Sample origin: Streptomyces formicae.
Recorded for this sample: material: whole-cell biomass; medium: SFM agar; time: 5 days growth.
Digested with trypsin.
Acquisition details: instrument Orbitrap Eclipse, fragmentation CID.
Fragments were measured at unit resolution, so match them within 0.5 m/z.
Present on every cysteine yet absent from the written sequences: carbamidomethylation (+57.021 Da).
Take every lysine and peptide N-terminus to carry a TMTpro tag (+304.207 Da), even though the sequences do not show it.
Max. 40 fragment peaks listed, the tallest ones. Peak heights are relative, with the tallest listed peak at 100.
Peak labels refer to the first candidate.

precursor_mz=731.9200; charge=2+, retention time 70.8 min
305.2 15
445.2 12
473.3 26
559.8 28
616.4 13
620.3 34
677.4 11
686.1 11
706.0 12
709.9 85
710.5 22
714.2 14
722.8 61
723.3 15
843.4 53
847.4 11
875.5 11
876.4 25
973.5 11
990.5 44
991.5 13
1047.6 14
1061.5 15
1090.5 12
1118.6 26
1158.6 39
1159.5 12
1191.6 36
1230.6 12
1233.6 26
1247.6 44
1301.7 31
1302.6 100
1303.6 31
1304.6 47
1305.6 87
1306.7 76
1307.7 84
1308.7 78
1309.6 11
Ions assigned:
mz,ion
616.4,y(6)
843.4,y(9) +GGL
990.5,y(10) +F
1061.5,y(11) +A
473.3,b(2) +PA
620.3,b(3) +F
677.4,b(4) +G
847.4,b(6) +GL
991.5,b(8) +GS
1090.5,b(9) +V
1191.6,b(10) +T
445.2,a(2)
876.4,a(7)
973.5,b(8)-H2O or y(10)-NH3
722.8,precursor-H2O^2
Interpretation: PAFGGLGSVTPR (99%)
Formula: C60[13C]7H108N16[15N]2O18; Monoisotopic mass: 1461.8265 Da; Mass error: -0.7 ppm; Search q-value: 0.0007; Protein's organism: Streptomyces formicae; Measured neutral mass: 1461.825 Da; Order not shown by the fragments: G5-L6, G7-S8, P11-R12